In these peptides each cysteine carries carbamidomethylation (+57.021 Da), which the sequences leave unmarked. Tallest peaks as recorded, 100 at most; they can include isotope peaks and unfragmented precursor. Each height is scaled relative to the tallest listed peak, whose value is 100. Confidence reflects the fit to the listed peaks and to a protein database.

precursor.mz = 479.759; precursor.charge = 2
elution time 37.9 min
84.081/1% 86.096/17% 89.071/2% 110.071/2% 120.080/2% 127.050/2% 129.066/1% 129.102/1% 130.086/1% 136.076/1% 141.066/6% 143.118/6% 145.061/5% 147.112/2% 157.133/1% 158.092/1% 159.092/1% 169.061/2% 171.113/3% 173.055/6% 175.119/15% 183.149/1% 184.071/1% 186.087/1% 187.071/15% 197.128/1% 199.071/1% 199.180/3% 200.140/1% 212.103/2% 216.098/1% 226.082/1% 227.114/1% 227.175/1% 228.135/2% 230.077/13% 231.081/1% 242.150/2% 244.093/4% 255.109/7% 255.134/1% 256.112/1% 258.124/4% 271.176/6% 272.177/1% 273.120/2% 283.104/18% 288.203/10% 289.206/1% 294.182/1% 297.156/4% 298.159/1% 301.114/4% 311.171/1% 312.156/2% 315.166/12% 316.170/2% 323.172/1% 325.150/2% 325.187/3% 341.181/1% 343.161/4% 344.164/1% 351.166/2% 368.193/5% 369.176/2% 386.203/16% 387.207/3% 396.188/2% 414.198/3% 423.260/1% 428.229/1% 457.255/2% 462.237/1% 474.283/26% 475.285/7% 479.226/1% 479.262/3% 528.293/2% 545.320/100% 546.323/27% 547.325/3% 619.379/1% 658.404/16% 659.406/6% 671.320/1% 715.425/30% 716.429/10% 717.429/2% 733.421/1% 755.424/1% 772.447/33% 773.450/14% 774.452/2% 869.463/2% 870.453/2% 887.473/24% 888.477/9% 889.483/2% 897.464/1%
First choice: AN[Deamidated]GGIAWIR
Assignment confidence: 0.99
Intensity explained: 84% | Neutral mass: 957.503 Da | Residues whose order the peaks leave open: none
Peak assignments: 175.119 = y1; 288.203 = y2; 474.283 = y3; 545.320 = y4; 658.404 = y5; 715.425 = y6; 772.447 = y7; 887.473 = y8; 187.071 = b2; 244.093 = b3; 301.114 = b4; 414.198 = b5; 671.320 = b7; 158.092 = y1-NH3; 271.176 = y2-NH3; 457.255 = y3-NH3; 528.293 = y4-NH3; 755.424 = y7-NH3; 870.453 = y8-NH3; 169.061 = b2-H2O; 226.082 = b3-H2O; 283.104 = b4-H2O; 396.188 = b5-H2O; 216.098 = a3; 273.120 = a4; 386.203 = a5; 143.118 = internal GI-CO; 145.061 = internal N[Deamidated]G-CO; 171.113 = internal GI; 173.055 = internal N[Deamidated]G; 228.135 = internal GGI; 230.077 = internal N[Deamidated]GG; 242.150 = internal GIA; 258.124 = internal AW; 343.161 = internal N[Deamidated]GGI; 428.229 = internal GIAW; 86.096 = immonium L/I; 159.092 = immonium W; 231.081 = internal N[Deamidated]GG M+1; 272.177 = y2-NH3 M+1; 289.206 = y2 M+1; 344.164 = internal N[Deamidated]GGI M+1; 387.207 = a5 M+1; 475.285 = y3 M+1; 546.323 = y4 M+1; 547.325 = y4 M+2; 659.406 = y5 M+1; 716.429 = y6 M+1; 717.429 = y6 M+2; 773.450 = y7 M+1; 774.452 = y7 M+2; 888.477 = y8 M+1; 889.483 = y8 M+2

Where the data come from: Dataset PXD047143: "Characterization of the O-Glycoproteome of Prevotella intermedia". The material is from Prevotella intermedia ATCC 25611 = DSM 20706. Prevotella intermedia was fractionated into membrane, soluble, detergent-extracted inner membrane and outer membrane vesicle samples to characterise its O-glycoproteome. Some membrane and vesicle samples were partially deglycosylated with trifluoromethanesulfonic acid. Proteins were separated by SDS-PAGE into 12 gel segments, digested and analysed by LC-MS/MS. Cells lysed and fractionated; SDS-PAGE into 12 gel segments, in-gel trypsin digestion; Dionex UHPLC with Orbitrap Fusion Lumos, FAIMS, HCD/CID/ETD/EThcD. Sample conditions: strain: ATCC 25611. The proteins underwent trypsin digestion. The measurements were made on Orbitrap Fusion Lumos.